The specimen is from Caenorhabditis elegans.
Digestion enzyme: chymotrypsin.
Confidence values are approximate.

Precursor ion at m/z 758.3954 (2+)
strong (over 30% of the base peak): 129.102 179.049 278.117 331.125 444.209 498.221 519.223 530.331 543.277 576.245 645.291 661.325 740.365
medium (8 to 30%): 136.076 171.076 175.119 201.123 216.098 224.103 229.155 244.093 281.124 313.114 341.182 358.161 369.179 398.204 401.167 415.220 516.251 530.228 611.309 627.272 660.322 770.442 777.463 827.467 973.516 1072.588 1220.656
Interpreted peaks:
  179.049 y1
  278.117 y2
  519.223 y5
  576.245 y6
  973.516 y10
  1072.588 y11
  216.098 b3
  331.125 b4
  444.209 b5
  543.277 b6
  770.442 b8
  827.467 b9
  313.114 b4-H2O
  1220.656 b14-H2O
  244.093 internal GAD
  341.182 internal PGSV
Sequences that fit:
1) SGADIVKVGIGPGSVC[Carbamidomethyl] 99%
PTMs: carbamidomethylation on C16
Formula: C64H110N18O22S
Error: -0.0 ppm
Bond coverage: 10 of 15
From protein: GMP reductase (gmpr-1, O16294)
Residues: 172-187
Protein's organism: Caenorhabditis elegans
Cleavage: one end was not made by the enzyme